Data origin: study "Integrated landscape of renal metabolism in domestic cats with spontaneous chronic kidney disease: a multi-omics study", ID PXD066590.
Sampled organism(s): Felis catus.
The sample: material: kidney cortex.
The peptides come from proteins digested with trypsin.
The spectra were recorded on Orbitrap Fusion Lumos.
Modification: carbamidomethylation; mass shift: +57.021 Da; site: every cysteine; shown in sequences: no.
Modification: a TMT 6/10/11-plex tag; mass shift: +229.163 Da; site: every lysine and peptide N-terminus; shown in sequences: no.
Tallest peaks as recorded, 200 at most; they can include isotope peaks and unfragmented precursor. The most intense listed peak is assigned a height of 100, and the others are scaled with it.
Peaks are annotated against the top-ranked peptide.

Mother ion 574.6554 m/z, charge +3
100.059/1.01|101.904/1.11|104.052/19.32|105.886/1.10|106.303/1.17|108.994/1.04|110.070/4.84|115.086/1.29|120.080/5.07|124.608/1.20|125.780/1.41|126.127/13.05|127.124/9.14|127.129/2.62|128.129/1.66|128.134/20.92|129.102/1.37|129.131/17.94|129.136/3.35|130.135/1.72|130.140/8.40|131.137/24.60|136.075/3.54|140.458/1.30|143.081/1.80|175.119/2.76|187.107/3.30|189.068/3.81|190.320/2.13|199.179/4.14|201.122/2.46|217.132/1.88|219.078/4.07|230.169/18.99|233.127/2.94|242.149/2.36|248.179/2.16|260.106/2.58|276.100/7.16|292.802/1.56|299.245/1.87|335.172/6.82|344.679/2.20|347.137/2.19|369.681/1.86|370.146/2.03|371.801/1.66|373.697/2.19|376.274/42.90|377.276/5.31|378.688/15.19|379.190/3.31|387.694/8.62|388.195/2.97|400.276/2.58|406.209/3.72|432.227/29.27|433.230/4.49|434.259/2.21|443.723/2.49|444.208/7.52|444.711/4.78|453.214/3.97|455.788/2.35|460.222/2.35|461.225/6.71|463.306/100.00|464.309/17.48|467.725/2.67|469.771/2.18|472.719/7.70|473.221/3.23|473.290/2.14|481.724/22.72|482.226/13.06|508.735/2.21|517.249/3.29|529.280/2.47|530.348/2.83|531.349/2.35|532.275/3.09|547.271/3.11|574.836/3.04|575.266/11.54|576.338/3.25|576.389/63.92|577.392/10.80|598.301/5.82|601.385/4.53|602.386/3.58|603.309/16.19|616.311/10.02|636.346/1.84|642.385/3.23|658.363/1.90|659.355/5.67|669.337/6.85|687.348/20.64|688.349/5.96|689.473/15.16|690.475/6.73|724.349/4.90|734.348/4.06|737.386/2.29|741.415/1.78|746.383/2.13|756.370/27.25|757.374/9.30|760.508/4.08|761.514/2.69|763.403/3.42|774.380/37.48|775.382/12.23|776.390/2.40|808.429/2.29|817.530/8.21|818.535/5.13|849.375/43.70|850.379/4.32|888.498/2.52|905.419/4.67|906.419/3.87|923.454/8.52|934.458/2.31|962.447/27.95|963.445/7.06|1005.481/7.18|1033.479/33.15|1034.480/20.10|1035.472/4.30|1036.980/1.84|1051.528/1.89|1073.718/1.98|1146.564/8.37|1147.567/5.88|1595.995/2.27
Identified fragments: 376.274 = y1 | 463.306 = y2 | 576.389 = y3 | 689.473 = y4 | 760.508 = y5 | 817.530 = y6 | 432.227 = b2 | 529.280 = b3 | 616.311 = b4 | 687.348 = b5 | 774.380 = b6 | 905.419 = b7 | 962.447 = b8 | 1033.479 = b9 | 1146.564 = b10 | 598.301 = b4-18 | 669.337 = b5-18 | 756.370 = b6-18 | 659.355 = a5 | 746.383 = a6 | 1005.481 = a9 | 189.068 = internal MG | 201.122 = internal IS | 219.078 = internal SM | 242.149 = internal GAL | 260.106 = internal MGA | 276.100 = internal SMG | 347.137 = internal ASMG | 104.052 = M immonium | 230.169 = whole tag | 126.127 = reporter | 127.124 = reporter | 127.129 = reporter | 128.129 = reporter | 128.134 = reporter | 129.131 = reporter | 129.136 = reporter | 130.135 = reporter | 130.140 = reporter | 131.137 = reporter | 377.276 = y1 13C | 433.230 = b2 13C | 464.309 = y2 13C | 577.392 = y3 13C | 688.349 = b5 13C | 690.475 = y4 13C | 757.374 = b6-18 13C | 761.514 = y5 13C | 775.382 = b6 13C | 776.390 = b6 13C2 | 818.535 = y6 13C | 906.419 = b7 13C | 963.445 = b8 13C | 1034.480 = b9 13C | 1147.567 = b10 13C
Call: SDPSASMGALISK (firm)
Mods: only the fixed ones | Elemental formula: C68[13C]8H130N16[15N]2O24S | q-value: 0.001 | From protein: Aldehyde dehydrogenase domain-containing protein (ALDH8A1, A0ABI7X8L8) | Position in protein: 351-363 | Organism: Felis catus | Peptide ends: one end was not made by the enzyme